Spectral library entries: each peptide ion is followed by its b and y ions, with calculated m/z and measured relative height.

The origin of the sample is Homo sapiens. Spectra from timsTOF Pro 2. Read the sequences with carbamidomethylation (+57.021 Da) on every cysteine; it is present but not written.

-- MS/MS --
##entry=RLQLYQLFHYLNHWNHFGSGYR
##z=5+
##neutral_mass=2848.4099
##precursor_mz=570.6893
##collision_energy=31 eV
Peak	mass/charge	I	ion
1	270.192	543	b2
2	338.182	507	y2
3	395.204	742	y3
4	398.251	984	b3
5	412.196	580	y7 2+
6	482.236	389	y4
7	511.335	632	b4
8	539.257	999	y5
9	630.786	808	y10 2+
10	674.398	771	b5
11	681.870	683	b10 2+
12	686.326	184	y6
13	744.350	808	y12 2+
14	795.433	66	b12 2+
15	802.457	566	b6
16	823.385	639	y7
17	825.882	661	y13 2+
18	894.411	800	y14 2+
19	937.427	507	y8
20	1024.487	881	y16 2+
21	1062.609	485	b8
22	1123.507	272	y9
23	1362.732	169	b10
24	1374.609	632	y11
25	1475.816	338	b11

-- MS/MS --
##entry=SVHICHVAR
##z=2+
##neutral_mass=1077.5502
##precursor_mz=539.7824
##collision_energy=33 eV
Peak	mass/charge	I	ion
1	246.156	213	y2
2	324.167	634	b3
3	345.224	612	y3
4	437.251	264	b4
5	482.283	342	y4
6	597.281	701	b5
7	642.314	719	y5
8	734.340	443	b6
9	755.398	999	y6
10	833.409	230	b7
11	892.457	735	y7
12	904.446	286	b8

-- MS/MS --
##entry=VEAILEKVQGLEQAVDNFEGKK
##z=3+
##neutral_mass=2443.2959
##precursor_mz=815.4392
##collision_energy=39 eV
Peak	mass/charge	I	ion
1	300.155	257	b3
2	392.234	699	b7 2+
3	413.239	337	b4
4	468.743	509	y8 2+
5	526.324	699	b5
6	568.291	466	y10 2+
7	608.340	123	y5
8	632.812	386	y11 2+
9	655.366	190	b6
10	655.372	472	b12 2+
11	717.865	999	y13 2+
12	719.401	472	b13 2+
13	722.383	454	y6
14	754.920	533	b14 2+
15	783.461	423	b7
16	804.454	643	b15 2+
17	831.428	325	y15 2+
18	837.410	760	y7
19	895.476	368	y16 2+
20	918.989	478	b17 2+
21	936.479	319	y8
22	959.997	392	y17 2+
23	1007.516	141	y9
24	1010.588	343	b9
25	1016.539	337	y18 2+
26	1057.044	331	b19 2+
27	1067.609	337	b10
28	1073.081	570	y19 2+
29	1108.600	319	y20 2+
30	1135.574	208	y10
31	1149.602	380	b21 2+
32	1173.121	447	y21 2+
33	1180.694	129	b11
34	1264.617	282	y11
35	1309.736	86	b12

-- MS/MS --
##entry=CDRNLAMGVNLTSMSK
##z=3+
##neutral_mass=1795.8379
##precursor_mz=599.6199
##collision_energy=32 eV
Peak	mass/charge	I	ion
1	234.145	236	y2
2	330.150	481	b5 2+
3	365.185	139	y3
4	365.669	453	b6 2+
5	431.189	375	b7 2+
6	432.166	404	b3
7	452.217	285	y4
8	459.700	469	b8 2+
9	509.234	208	b9 2+
10	534.265	444	y10 2+
11	546.209	404	b4
12	553.265	689	y5
13	566.255	351	b10 2+
14	622.797	249	b11 2+
15	659.293	220	b5
16	666.349	379	y6
17	730.330	856	b6
18	780.392	428	y7
19	861.371	347	b7
20	879.460	184	y8
21	918.392	999	b8
22	936.482	473	y9
23	1017.460	188	b9
24	1067.522	412	y10
25	1131.503	212	b10
26	1138.559	188	y11
27	1244.587	228	b11

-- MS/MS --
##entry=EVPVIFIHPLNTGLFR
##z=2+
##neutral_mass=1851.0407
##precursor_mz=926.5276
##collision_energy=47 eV
Peak	mass/charge	I	ion
1	326.171	461	b3
2	425.239	391	b4
3	492.293	314	y4
4	538.324	629	b5
5	593.341	545	y5
6	685.392	789	b6
7	707.383	433	y6
8	798.476	377	b7
9	917.520	999	y8
10	935.535	161	b8
11	1032.588	217	b9
12	1054.579	538	y9
13	1145.672	356	b10
14	1167.663	328	y10
15	1314.732	454	y11
16	1427.816	384	y12
17	1526.884	175	y13
18	1623.937	63	y14

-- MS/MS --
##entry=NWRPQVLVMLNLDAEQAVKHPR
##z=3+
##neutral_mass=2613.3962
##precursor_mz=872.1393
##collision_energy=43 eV
Peak	mass/charge	I	ion
1	391.209	999	b6 2+
2	409.231	404	y3
3	497.285	572	b8 2+
4	518.288	862	y9 2+
5	537.326	442	y4
6	562.805	625	b9 2+
7	636.394	328	y5
8	676.369	755	b11 2+
9	745.907	488	y13 2+
10	811.428	915	y14 2+
11	860.962	686	y15 2+
12	964.532	389	y8
13	993.563	846	b8
14	1035.569	366	y9
15	1124.603	732	b9
16	1172.123	519	b20 2+
17	1220.650	747	b21 2+
18	1351.730	625	b11
19	1377.723	336	y12

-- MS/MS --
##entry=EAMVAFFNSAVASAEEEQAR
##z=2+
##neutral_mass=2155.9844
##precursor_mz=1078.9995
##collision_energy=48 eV
Peak	mass/charge	I	ion
1	502.233	666	b5
2	649.301	583	b6
3	761.342	987	y6
4	796.370	999	b7
5	919.412	500	y8
6	990.449	714	y9
7	997.445	380	b9
8	1068.482	214	b10
9	1089.517	571	y10
10	1238.587	511	b12
11	1361.629	535	y13
12	1508.698	595	y14

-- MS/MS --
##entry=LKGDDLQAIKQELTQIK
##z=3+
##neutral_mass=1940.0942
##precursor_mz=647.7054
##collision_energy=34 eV
Peak	mass/charge	I	ion
1	242.186	381	b2
2	414.235	673	b4
3	421.224	555	b8 2+
4	489.303	839	y4
5	529.262	326	b5
6	550.837	527	y9 2+
7	602.387	132	y5
8	726.906	958	b13 2+
9	731.430	493	y6
10	770.404	250	b7
11	777.430	999	b14 2+
12	821.954	909	y14 2+
13	841.441	264	b8
14	841.460	146	b15 2+
15	850.465	819	y15 2+
16	898.002	700	b16 2+
17	914.512	486	y16 2+
18	954.525	229	b9
19	1082.620	146	b10

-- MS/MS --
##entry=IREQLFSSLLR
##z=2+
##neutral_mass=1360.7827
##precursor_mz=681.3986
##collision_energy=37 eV
Peak	mass/charge	I	ion
1	527.294	999	b4
2	575.351	563	y5
3	722.420	478	y6
4	787.446	617	b6
5	835.504	765	y7
6	963.562	617	y8
7	1074.594	234	b9
8	1092.605	436	y9

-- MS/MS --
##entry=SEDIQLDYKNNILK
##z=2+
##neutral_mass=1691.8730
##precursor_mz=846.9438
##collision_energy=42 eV
Peak	mass/charge	I	ion
1	260.197	648	y2
2	332.109	405	b3
3	445.193	522	b4
4	487.324	756	y4
5	573.251	783	b5
6	601.367	576	y5
7	686.336	432	b6
8	729.462	576	y6
9	801.362	846	b7
10	892.525	999	y7
11	964.426	468	b8
12	1007.552	621	y8
13	1120.636	513	y9
14	1248.695	324	y10
15	1320.607	333	b11
16	1433.691	261	b12
17	1546.775	198	b13

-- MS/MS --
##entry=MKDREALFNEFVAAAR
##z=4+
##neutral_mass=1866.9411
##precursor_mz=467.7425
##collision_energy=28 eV
Peak	mass/charge	I	ion
1	388.230	831	y4
2	422.721	890	b7 2+
3	487.299	999	y5
4	553.277	583	b9 2+
5	569.306	357	y10 2+
6	617.798	73	b10 2+
7	634.367	489	y6
8	731.350	445	b6
9	844.435	365	b7
10	1105.546	401	b9
11	1234.589	547	b10

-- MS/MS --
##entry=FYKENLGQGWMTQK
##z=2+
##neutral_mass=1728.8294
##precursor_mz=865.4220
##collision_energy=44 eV
Peak	mass/charge	I	ion
1	376.219	999	y3
2	439.234	364	b3
3	507.260	178	y4
4	568.277	414	b4
5	682.320	378	b5
6	693.339	250	y5
7	750.360	293	y6
8	795.404	264	b6
9	852.425	314	b7
10	878.419	428	y7
11	935.440	521	y8
12	980.484	300	b8
13	1037.505	371	b9
14	1048.524	414	y9
15	1162.567	392	y10
16	1223.584	71	b10
17	1291.610	300	y11
18	1354.625	207	b11
19	1419.705	357	y12
20	1455.673	293	b12
21	1582.768	185	y13

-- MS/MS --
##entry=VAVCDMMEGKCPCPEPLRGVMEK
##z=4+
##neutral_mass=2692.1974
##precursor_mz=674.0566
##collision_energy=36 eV
Peak	mass/charge	I	ion
1	276.155	645	y2
2	465.266	489	y8 2+
3	563.286	283	y5
4	578.313	531	y10 2+
5	676.279	680	b6
6	706.855	999	y12 2+
7	719.387	269	y6
8	786.870	701	y13 2+
9	807.320	531	b7
10	850.918	800	y14 2+
11	879.428	588	y15 2+
12	929.524	446	y8
13	943.950	432	y16 2+
14	1009.470	680	y17 2+
15	1074.990	631	y18 2+
16	1132.504	559	y19 2+
17	1155.619	482	y10
18	1212.519	468	y20 2+
19	1281.509	333	b11
20	1315.650	418	y11
21	1412.703	390	y12

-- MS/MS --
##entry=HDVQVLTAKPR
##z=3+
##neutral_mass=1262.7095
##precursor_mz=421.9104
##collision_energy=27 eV
Peak	mass/charge	I	ion
1	352.162	178	b3
2	400.267	318	y3
3	471.304	100	y4
4	480.220	240	b4
5	563.833	307	y10 2+
6	572.352	255	y5
7	579.289	999	b5
8	685.436	244	y6
9	784.504	70	y7
10	864.457	104	b8